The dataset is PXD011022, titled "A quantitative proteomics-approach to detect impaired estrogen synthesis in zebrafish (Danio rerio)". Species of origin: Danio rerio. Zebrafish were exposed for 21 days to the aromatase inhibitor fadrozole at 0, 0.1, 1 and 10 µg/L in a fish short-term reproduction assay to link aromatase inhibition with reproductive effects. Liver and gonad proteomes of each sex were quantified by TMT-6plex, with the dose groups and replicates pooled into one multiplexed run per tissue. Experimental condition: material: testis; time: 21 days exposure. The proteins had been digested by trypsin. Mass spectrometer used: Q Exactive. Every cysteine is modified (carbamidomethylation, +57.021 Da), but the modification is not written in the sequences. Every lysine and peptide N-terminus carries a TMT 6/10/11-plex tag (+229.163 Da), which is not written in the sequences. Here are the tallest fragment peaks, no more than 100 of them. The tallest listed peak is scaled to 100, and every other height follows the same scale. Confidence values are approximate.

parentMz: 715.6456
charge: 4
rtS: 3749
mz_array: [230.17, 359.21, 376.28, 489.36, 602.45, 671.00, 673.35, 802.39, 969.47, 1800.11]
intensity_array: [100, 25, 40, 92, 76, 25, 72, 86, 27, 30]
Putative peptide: EWQEIEEGDKAQQEVLLK - fairly high
Modified residues: only the fixed ones
Molecular formula: C119[13C]12H210N27[15N]3O40
Monoisotopic mass: 2858.5634 Da
Protein: 26S proteasome non-ATPase regulatory subunit 2 (psmd2, Q6PHK7)
Position in protein: 159-176
Observed mass: 2858.553 Da
Annotated peaks:
230.17 tag ion
359.21 b1
376.28 y1
489.36 y2
602.45 y3
673.35 b3
802.39 b4